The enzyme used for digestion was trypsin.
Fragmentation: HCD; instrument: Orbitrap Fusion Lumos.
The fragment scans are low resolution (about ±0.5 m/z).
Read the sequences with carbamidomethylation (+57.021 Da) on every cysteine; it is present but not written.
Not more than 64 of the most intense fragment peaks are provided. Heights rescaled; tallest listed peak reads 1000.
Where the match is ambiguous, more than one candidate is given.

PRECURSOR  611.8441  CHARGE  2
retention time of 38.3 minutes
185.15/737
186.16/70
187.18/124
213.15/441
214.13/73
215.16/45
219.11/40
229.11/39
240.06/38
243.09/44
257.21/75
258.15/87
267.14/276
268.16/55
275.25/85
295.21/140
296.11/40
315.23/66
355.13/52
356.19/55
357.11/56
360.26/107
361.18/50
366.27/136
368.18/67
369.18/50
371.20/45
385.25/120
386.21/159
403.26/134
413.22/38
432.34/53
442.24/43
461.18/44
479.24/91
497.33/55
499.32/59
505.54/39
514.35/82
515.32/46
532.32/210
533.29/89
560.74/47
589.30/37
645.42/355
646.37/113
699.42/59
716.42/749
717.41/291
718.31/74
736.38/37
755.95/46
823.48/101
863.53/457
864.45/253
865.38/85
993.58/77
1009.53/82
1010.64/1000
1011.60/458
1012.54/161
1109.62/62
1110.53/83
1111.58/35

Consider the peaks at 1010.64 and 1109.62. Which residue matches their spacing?
Gap 98.98: valine (V), residue mass 99.07.

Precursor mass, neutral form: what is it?
It comes to 1221.674 Da, via (m/z − 1.00728) × 2.

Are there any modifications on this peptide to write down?
None to report.

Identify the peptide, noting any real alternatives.
LVFFALEQQK
Chance of being right: 99%
Alternatives: none

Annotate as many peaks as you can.
- y2, 275.25
- y3, 403.26
- y4, 532.32
- y5, 645.42
- y6, 716.42
- y7, 863.53
- y7²⁺, 432.34
- y8, 1010.64
- y9, 1109.62
- b2, 213.15
- b3, 360.26
- y2-H2O, 257.21
- y2-NH3, 258.15
- y3-H2O, 385.25
- y3-NH3, 386.21
- y4-H2O, 514.35
- y6-NH3, 699.42
- y8-NH3, 993.58
- a2, 185.15
- y4 iso1, 533.29
- y5 iso1, 646.37
- y6 iso1, 717.41
- y7 iso1, 864.45
- y8 iso1, 1011.60

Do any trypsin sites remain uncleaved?
There are none.